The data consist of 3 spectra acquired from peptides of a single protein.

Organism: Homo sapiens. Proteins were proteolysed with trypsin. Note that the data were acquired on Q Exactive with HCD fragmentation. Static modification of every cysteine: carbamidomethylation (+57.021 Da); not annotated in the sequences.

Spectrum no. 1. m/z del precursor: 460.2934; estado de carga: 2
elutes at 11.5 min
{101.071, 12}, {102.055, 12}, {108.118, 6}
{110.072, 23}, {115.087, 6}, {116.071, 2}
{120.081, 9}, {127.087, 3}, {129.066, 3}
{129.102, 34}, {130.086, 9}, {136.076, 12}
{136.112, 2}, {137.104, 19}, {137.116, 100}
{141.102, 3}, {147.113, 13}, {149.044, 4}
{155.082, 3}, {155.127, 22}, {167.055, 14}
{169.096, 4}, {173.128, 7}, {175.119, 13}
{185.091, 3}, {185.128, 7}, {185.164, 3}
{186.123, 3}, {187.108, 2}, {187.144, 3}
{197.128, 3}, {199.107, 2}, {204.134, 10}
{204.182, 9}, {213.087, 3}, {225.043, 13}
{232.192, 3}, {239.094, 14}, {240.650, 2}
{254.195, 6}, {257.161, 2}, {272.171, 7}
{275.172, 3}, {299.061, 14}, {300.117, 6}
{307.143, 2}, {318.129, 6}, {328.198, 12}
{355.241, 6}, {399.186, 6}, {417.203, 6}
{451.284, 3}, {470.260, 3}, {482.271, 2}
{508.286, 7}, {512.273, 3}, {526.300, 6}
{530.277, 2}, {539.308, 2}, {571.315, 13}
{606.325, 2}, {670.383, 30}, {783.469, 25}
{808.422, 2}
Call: K[+8.0142]LVSETVK[+8.0142]
Match probability: 0.99
Also possible: n/a
Ions assigned: 155.127 (y1) | 254.195 (y2) | 355.241 (y3) | 571.315 (y5) | 670.383 (y6) | 783.469 (y7) | 137.116 (y1-H2O) | 232.192 (b2-H2O) | 451.284 (prec-H2O(2+)) | 102.055 (immonium E)

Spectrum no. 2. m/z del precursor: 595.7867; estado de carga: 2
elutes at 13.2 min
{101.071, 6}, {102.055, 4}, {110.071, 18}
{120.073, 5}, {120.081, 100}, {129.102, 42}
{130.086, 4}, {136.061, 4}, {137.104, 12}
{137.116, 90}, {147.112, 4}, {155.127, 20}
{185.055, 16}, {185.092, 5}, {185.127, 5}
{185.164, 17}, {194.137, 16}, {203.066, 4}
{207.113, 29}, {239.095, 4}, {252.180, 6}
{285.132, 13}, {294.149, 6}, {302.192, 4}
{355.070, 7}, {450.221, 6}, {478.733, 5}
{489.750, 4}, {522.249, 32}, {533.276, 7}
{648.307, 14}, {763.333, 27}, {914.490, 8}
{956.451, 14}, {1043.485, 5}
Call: FSGK[+8.0142]DDGSSFK[+8.0142]
Match probability: 0.99
Also possible: n/a
Ions assigned: 155.127 (y1) | 302.192 (y2) | 533.276 (y5) | 648.307 (y6) | 763.333 (y7) | 450.221 (y8(2+)) | 956.451 (y9) | 478.733 (y9(2+)) | 1043.485 (y10) | 522.249 (y10(2+)) | 137.116 (y1-H2O) | 207.113 (a2) | 194.137 (internal GK[+8.0142]) | 120.081 (immonium F)

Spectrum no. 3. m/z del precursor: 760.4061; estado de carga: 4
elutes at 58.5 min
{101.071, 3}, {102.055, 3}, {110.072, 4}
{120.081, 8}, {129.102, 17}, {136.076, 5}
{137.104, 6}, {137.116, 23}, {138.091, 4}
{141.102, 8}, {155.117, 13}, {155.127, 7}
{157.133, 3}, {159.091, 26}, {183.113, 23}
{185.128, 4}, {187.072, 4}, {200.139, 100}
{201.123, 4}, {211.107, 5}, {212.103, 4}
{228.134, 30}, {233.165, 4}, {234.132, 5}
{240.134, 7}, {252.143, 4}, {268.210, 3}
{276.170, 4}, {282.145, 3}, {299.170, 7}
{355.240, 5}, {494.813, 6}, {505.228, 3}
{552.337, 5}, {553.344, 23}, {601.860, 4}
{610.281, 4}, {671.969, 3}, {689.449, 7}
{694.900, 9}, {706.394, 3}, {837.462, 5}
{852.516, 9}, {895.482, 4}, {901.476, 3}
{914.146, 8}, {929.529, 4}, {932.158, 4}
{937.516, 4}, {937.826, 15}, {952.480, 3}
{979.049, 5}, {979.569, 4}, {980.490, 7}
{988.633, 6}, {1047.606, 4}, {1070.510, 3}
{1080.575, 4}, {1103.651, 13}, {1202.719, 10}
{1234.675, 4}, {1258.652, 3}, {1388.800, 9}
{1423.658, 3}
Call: NLADDSSENK[+8.0142]VENLLWVDK[+8.0142]YK[+8.0142]PTSLK[+8.0142]
Match probability: 0.99
Also possible: n/a
Ions assigned: 155.127 (y1) | 268.210 (y2) | 355.240 (y3) | 553.344 (y5) | 689.449 (y6) | 852.516 (y7) | 988.633 (y8) | 494.813 (y8(2+)) | 1103.651 (y9) | 552.337 (y9(2+)) | 1202.719 (y10) | 601.860 (y10(2+)) | 1388.800 (y11) | 694.900 (y11(2+)) | 929.529 (y15(2+)) | 979.049 (y16(2+)) | 837.462 (y21(3+)) | 914.146 (y23(3+)) | 937.826 (y24(3+)) | 228.134 (b2) | 299.170 (b3) | 137.116 (y1-H2O) | 211.107 (b2-NH3) | 282.145 (b3-NH3) | 200.139 (a2) | 157.133 (internal LA-CO) | 183.113 (internal SL-H2O) | 185.128 (internal LA) | 187.072 (internal AD) | 201.123 (internal SL) | 252.143 (internal DK[+8.0142]) | 102.055 (immonium E) | 136.076 (immonium Y) | 159.091 (immonium W)

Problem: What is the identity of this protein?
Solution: Replication factor C subunit 1 (RFC1, P35251).

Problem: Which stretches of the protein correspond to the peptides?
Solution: KLVSETVK (15-22), NLADDSSENKVENLLWVDKYKPTSLK (571-596), FSGKDDGSSFK (635-645).

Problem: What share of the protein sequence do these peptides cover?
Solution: They account for 45 of the protein's 1148 residues (4%).